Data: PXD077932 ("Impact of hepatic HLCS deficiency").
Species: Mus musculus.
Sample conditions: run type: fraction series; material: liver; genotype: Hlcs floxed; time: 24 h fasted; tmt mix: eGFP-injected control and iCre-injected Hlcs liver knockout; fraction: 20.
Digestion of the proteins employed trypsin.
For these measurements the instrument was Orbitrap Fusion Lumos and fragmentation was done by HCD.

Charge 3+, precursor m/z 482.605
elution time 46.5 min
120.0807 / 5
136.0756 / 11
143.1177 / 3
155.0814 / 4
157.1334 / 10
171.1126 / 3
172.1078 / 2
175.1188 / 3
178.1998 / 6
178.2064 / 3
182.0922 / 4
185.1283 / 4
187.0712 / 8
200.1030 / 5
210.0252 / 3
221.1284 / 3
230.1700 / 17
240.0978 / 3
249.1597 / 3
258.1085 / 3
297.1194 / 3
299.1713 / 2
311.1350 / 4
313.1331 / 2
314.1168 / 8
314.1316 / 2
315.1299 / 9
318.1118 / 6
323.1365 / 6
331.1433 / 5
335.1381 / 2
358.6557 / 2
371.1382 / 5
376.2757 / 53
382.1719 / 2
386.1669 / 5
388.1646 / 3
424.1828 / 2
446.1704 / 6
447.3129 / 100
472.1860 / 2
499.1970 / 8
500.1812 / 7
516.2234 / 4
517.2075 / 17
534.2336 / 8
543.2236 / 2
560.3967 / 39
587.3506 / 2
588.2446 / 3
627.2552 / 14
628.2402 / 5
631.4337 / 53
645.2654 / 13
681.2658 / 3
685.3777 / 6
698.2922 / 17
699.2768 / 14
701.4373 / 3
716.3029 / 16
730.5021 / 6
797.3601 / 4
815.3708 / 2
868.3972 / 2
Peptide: QAMGEQAVALAK[TMT6plex]
Match probability: 99%
Modifications: a TMT 6/10/11-plex tag on K12; Calculated monoisotopic mass: 1444.7911 Da; Cleavages seen: 10 of 11; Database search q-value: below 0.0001; From protein: Propionyl-CoA carboxylase alpha chain, mitochondrial (Pcca, Q91ZA3); Measured neutral mass: 1444.793 Da
Fragment annotation:
AV-CO internal: 143.1177
AL-CO internal: 157.1334
AV internal: 171.1126
a(2): 172.1078
b(2)-H2O: 182.0922
AL internal: 185.1283
GE internal: 187.0712
b(2): 200.1030
tag ion: 230.1700
EQ-H2O internal: 240.0978
EQ internal: 258.1085
GEQ-H2O internal: 297.1194
QAV internal: 299.1713
b(3)-H2O: 313.1331
b(3)-NH3: 314.1168
GEQ internal: 315.1299
MGE internal: 318.1118
b(3): 331.1433
b(4)-NH3: 371.1382
y(1): 376.2757
GEQA internal: 386.1669
b(4): 388.1646
MGEQ internal: 446.1704
y(2): 447.3129
b(5)-H2O: 499.1970
b(5)-NH3: 500.1812
b(5): 517.2075
y(3): 560.3967
b(6)-H2O: 627.2552
b(6)-NH3: 628.2402
y(4): 631.4337
b(6): 645.2654
b(7)-H2O: 698.2922
b(7)-NH3: 699.2768
b(7): 716.3029
y(5): 730.5021
b(8)-H2O: 797.3601
b(8): 815.3708
b(9)-H2O: 868.3972